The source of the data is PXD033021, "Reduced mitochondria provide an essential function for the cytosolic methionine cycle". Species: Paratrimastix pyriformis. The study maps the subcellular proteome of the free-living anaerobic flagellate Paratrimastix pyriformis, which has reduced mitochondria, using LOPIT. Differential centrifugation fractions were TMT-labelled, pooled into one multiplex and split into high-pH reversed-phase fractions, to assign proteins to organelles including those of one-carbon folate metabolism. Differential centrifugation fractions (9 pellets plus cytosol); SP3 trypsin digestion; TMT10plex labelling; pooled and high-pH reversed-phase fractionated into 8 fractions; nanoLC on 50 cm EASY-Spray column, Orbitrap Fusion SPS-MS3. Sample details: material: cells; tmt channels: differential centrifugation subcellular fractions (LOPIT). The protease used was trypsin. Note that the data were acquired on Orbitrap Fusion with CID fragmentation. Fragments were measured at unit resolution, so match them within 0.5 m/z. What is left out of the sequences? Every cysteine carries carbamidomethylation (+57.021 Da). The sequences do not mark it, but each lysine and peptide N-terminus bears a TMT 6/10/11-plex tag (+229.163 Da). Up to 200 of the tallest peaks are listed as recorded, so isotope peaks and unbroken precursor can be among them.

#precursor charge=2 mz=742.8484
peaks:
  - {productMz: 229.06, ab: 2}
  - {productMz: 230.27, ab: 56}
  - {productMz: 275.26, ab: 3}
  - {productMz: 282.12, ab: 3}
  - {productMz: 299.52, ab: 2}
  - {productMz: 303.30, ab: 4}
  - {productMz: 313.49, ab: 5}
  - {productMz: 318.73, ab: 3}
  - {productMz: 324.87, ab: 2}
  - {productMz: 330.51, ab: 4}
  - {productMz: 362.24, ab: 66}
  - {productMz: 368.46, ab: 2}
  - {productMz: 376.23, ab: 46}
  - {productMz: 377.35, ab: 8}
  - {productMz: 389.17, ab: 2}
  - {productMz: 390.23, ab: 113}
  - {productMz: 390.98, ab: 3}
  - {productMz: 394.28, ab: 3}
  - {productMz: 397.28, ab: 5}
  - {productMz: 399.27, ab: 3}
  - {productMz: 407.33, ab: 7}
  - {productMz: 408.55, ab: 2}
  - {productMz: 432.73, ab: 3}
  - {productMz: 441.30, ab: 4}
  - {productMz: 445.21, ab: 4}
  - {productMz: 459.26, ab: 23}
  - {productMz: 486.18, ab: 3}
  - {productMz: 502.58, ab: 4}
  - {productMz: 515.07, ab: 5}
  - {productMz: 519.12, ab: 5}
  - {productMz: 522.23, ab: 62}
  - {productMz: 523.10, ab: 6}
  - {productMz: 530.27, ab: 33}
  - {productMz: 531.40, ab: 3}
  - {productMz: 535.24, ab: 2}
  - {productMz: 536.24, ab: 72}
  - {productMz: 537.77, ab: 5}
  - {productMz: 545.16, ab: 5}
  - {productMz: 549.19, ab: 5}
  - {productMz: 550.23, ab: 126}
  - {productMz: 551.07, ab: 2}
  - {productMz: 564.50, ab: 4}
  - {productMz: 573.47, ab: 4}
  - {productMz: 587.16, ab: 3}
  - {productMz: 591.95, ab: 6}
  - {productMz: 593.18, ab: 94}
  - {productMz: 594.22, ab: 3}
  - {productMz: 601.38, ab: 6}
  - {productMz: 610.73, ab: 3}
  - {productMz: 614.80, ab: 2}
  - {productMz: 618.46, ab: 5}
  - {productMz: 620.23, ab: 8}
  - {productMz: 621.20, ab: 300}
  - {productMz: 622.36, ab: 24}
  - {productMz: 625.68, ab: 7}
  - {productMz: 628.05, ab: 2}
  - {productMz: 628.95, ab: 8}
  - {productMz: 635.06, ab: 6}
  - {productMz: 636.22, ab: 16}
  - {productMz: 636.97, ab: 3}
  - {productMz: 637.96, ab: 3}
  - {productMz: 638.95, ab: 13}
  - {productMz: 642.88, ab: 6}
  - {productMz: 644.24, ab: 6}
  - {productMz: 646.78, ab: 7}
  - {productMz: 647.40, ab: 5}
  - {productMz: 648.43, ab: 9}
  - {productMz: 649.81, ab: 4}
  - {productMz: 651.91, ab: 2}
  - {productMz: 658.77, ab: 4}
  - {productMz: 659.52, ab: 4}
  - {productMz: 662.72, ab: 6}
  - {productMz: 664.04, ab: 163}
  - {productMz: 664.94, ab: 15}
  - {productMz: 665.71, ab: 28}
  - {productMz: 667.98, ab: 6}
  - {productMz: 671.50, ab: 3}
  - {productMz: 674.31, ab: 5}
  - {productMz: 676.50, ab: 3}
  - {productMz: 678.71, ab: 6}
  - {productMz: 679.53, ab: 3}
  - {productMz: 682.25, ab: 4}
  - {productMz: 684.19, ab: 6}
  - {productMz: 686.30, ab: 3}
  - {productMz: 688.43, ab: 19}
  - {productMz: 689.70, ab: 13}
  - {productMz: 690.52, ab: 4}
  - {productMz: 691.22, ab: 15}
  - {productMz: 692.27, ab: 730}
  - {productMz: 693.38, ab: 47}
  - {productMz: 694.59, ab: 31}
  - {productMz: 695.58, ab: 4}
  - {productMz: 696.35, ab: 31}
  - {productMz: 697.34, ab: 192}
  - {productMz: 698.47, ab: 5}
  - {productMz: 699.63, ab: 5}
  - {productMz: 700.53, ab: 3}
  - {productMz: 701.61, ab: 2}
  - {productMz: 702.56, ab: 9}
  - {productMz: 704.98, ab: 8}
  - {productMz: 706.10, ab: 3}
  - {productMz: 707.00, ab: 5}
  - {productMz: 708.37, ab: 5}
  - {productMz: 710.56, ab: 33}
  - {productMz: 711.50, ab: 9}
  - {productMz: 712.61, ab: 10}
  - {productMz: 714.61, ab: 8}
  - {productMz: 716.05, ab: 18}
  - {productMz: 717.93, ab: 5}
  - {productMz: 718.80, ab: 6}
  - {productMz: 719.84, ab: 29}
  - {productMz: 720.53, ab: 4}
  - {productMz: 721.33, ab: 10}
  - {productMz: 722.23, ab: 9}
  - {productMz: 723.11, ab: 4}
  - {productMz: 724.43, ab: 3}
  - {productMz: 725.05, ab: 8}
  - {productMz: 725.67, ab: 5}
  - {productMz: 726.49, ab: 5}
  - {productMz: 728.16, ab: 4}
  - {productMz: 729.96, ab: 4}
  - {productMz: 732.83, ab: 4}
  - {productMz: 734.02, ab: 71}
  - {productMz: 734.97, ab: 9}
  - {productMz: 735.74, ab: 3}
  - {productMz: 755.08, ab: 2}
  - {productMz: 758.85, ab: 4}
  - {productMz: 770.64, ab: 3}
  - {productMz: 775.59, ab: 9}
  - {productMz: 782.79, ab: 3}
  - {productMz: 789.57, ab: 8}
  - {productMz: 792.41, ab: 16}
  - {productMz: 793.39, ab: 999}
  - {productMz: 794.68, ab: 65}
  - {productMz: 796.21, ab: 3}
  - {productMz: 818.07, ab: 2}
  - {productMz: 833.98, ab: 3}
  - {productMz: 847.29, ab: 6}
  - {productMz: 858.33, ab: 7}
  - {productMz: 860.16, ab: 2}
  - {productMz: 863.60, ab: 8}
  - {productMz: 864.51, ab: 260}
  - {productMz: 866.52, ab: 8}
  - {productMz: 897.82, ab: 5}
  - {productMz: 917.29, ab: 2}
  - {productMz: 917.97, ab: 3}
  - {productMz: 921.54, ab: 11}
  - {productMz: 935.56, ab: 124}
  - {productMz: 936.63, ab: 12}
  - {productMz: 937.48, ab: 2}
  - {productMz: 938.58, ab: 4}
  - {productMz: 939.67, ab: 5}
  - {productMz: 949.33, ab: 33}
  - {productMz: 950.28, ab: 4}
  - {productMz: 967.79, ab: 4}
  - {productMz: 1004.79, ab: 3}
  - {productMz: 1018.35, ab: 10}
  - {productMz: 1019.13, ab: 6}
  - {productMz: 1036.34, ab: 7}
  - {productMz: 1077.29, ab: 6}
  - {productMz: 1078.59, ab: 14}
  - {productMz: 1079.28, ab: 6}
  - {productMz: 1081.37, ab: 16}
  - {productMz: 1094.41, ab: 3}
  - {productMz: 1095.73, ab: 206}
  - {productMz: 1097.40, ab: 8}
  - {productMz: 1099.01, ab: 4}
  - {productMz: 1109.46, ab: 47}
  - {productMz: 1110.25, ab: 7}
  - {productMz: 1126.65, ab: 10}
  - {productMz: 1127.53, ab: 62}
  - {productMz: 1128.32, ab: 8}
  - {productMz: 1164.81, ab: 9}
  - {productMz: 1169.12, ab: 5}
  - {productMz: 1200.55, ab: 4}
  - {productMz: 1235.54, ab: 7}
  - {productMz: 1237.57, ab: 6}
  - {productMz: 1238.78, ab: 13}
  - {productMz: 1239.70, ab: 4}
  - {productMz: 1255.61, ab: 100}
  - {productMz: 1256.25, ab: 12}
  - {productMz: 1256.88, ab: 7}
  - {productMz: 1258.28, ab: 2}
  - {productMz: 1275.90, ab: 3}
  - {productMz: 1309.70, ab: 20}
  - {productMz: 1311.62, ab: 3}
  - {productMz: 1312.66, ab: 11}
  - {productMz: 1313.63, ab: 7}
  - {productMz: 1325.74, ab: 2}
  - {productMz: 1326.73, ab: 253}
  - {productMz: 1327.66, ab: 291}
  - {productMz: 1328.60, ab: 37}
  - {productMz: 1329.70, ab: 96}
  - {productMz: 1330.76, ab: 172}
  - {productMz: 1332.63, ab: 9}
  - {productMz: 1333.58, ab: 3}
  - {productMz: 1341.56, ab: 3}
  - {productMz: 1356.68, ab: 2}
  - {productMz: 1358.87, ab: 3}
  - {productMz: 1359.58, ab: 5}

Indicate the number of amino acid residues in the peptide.
A total of 8 residues.

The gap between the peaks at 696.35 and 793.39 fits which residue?
The interval measures 97.04 and matches proline (P), residue mass 97.05.

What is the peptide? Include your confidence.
{"CCAAPCCK": "99%"}

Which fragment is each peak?
y1 +K 376.23, y2 +C 536.24, y3 +C 696.35, y4 +P 793.39, y5 +A 864.51, y6 +A 935.56, y7 +C 1095.73, b1 +C 390.23, b2 +C 550.23, b3 +A 621.20, b4 +A 692.27, b6 +PC 949.33, b7 +C 1109.46, a1 362.24, a2 522.23, a3 593.18, prec-H2O^2+ 734.02, y1 M+1 377.35, b2 M+1 551.07, b3 M+1 622.36, b4 M+1 693.38, y6 M+1 936.63, b6 M+1 950.28

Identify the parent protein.
Uncharacterized protein (PAPYR_6968, A0ABQ8UDY3), residues 198 to 205.